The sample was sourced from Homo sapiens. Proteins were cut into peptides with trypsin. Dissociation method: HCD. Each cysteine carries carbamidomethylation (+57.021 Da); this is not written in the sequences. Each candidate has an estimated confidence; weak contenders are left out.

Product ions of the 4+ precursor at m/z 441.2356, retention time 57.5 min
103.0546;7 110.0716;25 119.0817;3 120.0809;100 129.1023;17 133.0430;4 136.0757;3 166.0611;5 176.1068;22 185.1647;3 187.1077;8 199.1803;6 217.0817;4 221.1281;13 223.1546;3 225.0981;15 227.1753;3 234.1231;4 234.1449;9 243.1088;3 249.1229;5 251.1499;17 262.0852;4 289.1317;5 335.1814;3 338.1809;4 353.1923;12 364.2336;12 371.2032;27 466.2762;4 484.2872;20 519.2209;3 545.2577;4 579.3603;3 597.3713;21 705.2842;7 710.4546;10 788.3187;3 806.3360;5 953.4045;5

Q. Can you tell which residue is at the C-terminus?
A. Lysine, symbol K.

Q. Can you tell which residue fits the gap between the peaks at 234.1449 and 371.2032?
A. Gap: 137.0583 | Match: histidine (H) | Residue mass: 137.0589

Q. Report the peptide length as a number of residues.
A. Residues: 15.

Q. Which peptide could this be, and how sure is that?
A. FTCKEATDVIIIHSK (99%)

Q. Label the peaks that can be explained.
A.
mz,ion
234.1449,y2
371.2032,y3
484.2872,y4
597.3713,y5
710.4546,y6
249.1229,b2
953.4045,b8
129.1023,y1-H2O
353.1923,y3-H2O
466.2762,y4-H2O
579.3603,y5-H2O
221.1281,a2
199.1803,int II-CO
217.0817,int TD
223.1546,int IH-CO
225.0981,int HS
227.1753,int II
251.1499,int IH
262.0852,int TC
289.1317,int CK
338.1809,int IHS
364.2336,int IIH
519.2209,int TCKE
110.0716,Imm-H
120.0809,Imm-F
133.0430,Imm-C(cam)

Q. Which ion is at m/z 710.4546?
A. The ion observed at m/z 710.4546 is y6. It represents the last 6 residues (IIIHSK), charge 1+.

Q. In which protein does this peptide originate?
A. Aminopeptidase N (ANPEP, P15144), residues 111 to 125.

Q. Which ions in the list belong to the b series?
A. b2 and b8.